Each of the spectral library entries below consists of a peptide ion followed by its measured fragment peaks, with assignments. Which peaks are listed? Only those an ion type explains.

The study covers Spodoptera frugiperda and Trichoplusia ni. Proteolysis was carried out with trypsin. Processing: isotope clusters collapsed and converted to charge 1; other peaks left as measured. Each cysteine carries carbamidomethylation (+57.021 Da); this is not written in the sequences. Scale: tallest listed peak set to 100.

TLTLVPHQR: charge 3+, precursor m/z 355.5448
110.072:7 = immonium H
175.119:8 = y1
185.165:5 = int(LV-CO)
187.144:100 = a2
197.128:5 = b2-H2O
207.125:1 = int(PH-CO)
213.160:2 = int(LV)
215.139:37 = b2
220.622:7 = y3++
235.119:6 = int(PH)
266.125:1 = int(HQ)
286.151:3 = y2-NH3
298.176:2 = b3-H2O
303.177:6 = y2
310.212:3 = int(LVP)
363.177:2 = int(PHQ)
411.260:1 = b4-H2O
423.210:2 = y3-NH3
440.237:9 = y3
520.262:5 = y4-NH3
537.289:89 = y4
636.357:16 = y5
749.439:2 = y6
Confidence in the match: near certain